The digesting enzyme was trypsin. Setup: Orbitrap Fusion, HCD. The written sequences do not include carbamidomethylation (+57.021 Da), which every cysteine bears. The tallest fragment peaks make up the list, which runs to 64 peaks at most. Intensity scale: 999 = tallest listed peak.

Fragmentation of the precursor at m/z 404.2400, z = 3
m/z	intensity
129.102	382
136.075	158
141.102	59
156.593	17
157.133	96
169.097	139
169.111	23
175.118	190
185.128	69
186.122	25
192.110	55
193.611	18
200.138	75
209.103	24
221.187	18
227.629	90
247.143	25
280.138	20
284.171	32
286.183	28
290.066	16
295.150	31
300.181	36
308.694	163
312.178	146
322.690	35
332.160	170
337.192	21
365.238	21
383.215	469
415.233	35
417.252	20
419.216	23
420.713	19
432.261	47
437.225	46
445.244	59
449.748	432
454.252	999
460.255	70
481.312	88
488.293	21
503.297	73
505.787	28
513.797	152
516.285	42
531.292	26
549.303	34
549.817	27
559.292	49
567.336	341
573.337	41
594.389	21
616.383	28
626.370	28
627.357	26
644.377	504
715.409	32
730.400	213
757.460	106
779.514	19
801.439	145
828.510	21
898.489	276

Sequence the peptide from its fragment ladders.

Precursor m/z 404.2400, charge 3+, neutral mass 1209.698 Da.

The y series goes from the C-terminus, and its starting value is water plus a proton (19.018):
y1 175.118: +156.100 = R
y2 312.178: +137.060 = H
y3 383.215: +71.037 = A
y4 454.252: +71.037 = A
y5 567.336: +113.084 = L/I
y6 730.400: +163.064 = Y
y7 801.439: +71.039 = A
y8 898.489: +97.050 = P
End of the y ladder to MH+: 312.22 = tentatively R + R

b ladder (N-terminus first), start = proton (1.007):
b2 185.128: +184.121 = possibly A + L/I
b? 481.312: +296.184 = an unread stretch
b? 644.377: +163.065 = Y
b? 757.460: +113.083 = L/I

The complement of y 898.489 lies 128.10 from b 185.128: K

Reading, N- to C-terminus: [184.121 Da]KPAYLAAHR (unresolved stretches are given as masses). Each L may be isoleucine.

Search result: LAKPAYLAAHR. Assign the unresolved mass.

184.121 = LA (calculated 184.121)
Peptide mass: 1209.698 Da (calculated).

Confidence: secure
Labelled peaks: y(4) = 454.252; b(6) = 644.377; y(3) = 383.215; y(8)++ = 449.748; y(5) = 567.336; y(8) = 898.489; y(6) = 730.400; y(1) = 175.118; int PAY = 332.160; immonium Y = 136.075; y(9)++ = 513.797; y(2) = 312.178; y(7) = 801.439; int PA = 169.097; b(7) = 757.460; a(2) = 157.133; y(4)++ = 227.629; b(5) = 481.312; int AK = 200.138; int KPAY = 460.255; b(2) = 185.128; int PAYL = 445.244; int PA-CO = 141.102; y(3)++ = 192.110; y(4)-NH3 = 437.225; int PAYLA = 516.285; b(6)++ = 322.690; y(5)++ = 284.171; y(2)-NH3 = 295.150; b(6)-H2O = 626.370; a(6) = 616.383; int AH = 209.103; int AAH = 280.138; y(2)++ = 156.593